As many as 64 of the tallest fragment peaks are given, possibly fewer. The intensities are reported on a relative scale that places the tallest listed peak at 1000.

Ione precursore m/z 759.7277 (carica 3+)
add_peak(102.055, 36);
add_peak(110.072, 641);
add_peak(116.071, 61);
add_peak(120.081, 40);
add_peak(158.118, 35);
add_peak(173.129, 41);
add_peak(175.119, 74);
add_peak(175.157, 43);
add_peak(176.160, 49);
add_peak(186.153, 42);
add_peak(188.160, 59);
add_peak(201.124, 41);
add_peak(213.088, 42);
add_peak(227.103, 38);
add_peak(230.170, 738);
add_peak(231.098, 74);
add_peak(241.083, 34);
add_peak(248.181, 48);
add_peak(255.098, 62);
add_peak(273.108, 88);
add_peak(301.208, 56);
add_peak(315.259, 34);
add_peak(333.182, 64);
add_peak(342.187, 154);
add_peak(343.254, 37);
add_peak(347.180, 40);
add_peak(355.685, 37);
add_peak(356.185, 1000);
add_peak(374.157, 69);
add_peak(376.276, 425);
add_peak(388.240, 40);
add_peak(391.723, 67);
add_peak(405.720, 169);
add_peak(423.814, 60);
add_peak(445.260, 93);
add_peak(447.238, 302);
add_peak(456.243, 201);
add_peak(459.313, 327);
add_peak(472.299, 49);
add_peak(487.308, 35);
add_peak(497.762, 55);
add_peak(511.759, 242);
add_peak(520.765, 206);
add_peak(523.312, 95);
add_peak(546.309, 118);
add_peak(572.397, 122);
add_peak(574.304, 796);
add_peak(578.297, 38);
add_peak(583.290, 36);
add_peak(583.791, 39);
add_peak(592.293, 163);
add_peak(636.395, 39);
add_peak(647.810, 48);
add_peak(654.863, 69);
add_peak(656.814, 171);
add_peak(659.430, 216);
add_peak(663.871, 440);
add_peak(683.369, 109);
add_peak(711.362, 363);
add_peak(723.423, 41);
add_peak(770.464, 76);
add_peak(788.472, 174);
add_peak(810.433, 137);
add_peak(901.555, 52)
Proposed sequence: (tmt)-ASGEHVTEE(me)EIESLM(ox)K(tmt) (0.80) or (tmt)-ASGEHVTE(me)EEIESLM(ox)K(tmt) (0.05)
These differ only in where the modification sits.
From protein: Troponin C, skeletal muscle (Tnnc2, P20801)
Organism: Mus musculus
Precursor neutral mass: 2276.161 Da
Matched peaks, taking the likeliest candidate: 102.055 imm. E, 110.072 imm. H, 173.129 int. VT-CO, 201.124 int. VT, 213.088 int. TE-H2O, 230.170 intact tag, 231.098 int. TE, 255.098 int. EE(me)-H2O, 273.108 int. EE(me), 301.208 b_1, 347.180 b_5-H2O++, 356.185 b_5++, 374.157 int. TEE(me), 376.276 y_1, 388.240 b_2, 405.720 b_6++, 445.260 b_3, 447.238 b_7-H2O++, 456.243 b_7++, 459.313 y_2-CH4SO, 511.759 b_8-H2O++, 520.765 b_8++, 523.312 y_2, 546.309 a_4, 572.397 y_3-CH4SO, 574.304 b_4, 583.290 b_9-H2O++, 583.791 b_9-H2O++ isotope, 592.293 b_9++, 636.395 y_3, 647.810 b_10-H2O++, 656.814 b_10++, 659.430 y_4-CH4SO, 683.369 a_5, 711.362 b_5, 723.423 y_4, 788.472 y_5-CH4SO, 810.433 b_6, 901.555 y_6-CH4SO

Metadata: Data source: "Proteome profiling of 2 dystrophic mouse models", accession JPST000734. The material is from Mus musculus. The sample: strain: C57BL/6 background; material: tibialis anterior muscle; health: mixed: healthy and Duchenne muscular dystrophy models; time: 16 weeks of age; multiplexed genotypes: wild type, mdx, mdx52 (3 mice each); fraction: IEF fraction 52. Proteins were proteolysed with trypsin. Precursors were fragmented using HCD; instrument: Q Exactive.